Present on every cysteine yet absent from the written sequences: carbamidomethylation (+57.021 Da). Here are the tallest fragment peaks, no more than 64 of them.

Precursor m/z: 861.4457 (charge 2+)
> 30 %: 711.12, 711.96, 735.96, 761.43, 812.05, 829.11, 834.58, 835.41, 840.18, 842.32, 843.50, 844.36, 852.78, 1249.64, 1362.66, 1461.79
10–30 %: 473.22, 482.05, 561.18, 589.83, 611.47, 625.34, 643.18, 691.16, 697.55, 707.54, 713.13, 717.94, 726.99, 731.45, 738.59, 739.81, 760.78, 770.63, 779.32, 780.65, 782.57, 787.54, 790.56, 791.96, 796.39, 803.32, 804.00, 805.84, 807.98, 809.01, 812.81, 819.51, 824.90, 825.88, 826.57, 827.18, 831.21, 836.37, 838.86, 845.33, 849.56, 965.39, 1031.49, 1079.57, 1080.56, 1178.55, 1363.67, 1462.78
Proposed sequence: IRDEEGYPAFAIVNK (0.50) or IRDEEGYPAFALVNK (0.50)
Measured neutral mass: 1720.877 Da
Ions assigned for the leading candidate: y4 = 473.22 | y10 = 1079.57 | y13^2 = 726.99 | b5 = 643.18 | b9 = 1031.49 | b10 = 1178.55 | b11 = 1249.64 | b12 = 1362.66 | b13 = 1461.79 | b5-H2O = 625.34 | prec-H2O^2 = 852.78 | b12 iso1 = 1363.67 | b13 iso1 = 1462.78

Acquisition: Protein cleavage by trypsin. For these spectra the fragmentation method was CID. MS2 resolution: low (0.5 m/z tolerance).